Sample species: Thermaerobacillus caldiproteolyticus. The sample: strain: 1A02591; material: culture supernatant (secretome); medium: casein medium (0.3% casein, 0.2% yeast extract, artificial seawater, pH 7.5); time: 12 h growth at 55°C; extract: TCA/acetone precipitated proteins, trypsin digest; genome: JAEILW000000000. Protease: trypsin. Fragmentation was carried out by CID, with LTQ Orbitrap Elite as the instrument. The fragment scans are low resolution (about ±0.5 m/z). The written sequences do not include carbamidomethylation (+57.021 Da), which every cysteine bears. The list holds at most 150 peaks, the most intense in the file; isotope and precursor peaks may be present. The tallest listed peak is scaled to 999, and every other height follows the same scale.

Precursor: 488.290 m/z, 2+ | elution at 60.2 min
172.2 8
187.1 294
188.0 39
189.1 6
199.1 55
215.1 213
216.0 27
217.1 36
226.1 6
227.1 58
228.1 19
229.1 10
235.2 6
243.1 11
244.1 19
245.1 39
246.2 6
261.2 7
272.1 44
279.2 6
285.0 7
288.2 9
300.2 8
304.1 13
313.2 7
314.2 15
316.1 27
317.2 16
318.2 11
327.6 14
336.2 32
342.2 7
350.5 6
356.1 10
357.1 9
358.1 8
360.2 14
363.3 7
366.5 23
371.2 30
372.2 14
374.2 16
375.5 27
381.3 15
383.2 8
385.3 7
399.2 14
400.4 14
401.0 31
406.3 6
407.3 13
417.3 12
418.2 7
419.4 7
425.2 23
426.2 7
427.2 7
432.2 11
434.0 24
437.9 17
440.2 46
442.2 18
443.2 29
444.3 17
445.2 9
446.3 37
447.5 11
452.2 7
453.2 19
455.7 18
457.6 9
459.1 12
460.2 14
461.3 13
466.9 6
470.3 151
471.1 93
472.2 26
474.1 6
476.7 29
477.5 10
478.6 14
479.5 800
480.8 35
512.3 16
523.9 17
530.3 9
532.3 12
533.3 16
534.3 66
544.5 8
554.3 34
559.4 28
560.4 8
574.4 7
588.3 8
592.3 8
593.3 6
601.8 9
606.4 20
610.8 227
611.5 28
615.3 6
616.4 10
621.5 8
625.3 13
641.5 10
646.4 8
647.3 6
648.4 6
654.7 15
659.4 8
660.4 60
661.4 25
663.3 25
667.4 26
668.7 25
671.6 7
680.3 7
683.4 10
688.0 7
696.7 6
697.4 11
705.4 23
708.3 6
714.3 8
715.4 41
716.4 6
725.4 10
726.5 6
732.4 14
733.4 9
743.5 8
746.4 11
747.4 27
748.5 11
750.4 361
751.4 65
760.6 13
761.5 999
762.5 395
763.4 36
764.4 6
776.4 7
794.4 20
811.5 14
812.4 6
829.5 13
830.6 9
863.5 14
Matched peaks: 446.3 is y4, 559.4 is y5 +I, 660.4 is y6 +T, 761.5 is y7 +T, 215.1 is b2 +TI, 316.1 is b3 +T, 187.1 is a2, 479.5 is precursor-18^2, 447.5 is y4 M+1, 560.4 is y5 M+1, 661.4 is y6 M+1, 762.5 is y7 M+1
Proposed peptides:
#1 TITTIEGLK (prob. 99%)
Formula: C43H78N10O15 | Calculated monoisotopic mass: 974.5648 Da | Bond coverage: 4 of 8 | Taxon: Thermaerobacillus caldiproteolyticus | Residues whose order the peaks leave open: T1-I2, E6-K9